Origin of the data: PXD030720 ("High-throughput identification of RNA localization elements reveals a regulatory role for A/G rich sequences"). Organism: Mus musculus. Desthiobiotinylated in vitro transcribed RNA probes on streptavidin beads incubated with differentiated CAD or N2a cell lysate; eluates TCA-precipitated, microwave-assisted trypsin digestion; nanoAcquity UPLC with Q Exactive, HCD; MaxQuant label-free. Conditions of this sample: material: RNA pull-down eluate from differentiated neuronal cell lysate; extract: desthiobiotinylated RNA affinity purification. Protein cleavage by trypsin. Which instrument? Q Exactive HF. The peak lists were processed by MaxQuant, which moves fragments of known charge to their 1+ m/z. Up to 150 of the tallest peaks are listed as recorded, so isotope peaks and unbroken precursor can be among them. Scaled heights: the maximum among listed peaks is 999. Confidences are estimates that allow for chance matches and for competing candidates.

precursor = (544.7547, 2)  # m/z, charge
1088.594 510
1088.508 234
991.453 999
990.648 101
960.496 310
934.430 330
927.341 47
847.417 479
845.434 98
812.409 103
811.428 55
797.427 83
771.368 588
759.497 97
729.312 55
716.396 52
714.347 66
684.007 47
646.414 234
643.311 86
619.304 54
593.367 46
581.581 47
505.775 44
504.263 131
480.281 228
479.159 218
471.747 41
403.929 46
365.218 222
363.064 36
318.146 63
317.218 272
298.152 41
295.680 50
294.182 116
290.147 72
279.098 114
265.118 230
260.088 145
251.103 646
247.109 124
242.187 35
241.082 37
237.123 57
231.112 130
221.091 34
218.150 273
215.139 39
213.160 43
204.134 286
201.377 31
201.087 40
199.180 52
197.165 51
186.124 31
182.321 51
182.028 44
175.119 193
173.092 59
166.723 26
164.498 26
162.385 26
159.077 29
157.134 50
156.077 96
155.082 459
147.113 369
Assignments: 147.113 y1, 294.182 y2, 365.218 y3, 643.311 y5, 714.347 y6, 771.368 y7, 934.430 y8, 991.453 y9, 155.082 b2, 318.146 b3, 290.147 a3, 1088.508 prec
Peptide call: PGYGAYDAFK
Assignment confidence: confident, 99%
Also possible: none
Mods: none
Elemental formula: C52H69N11O15
Matched intensity: 36%
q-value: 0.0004
Species: Mus musculus
Order not shown by the fragments: Y6-D7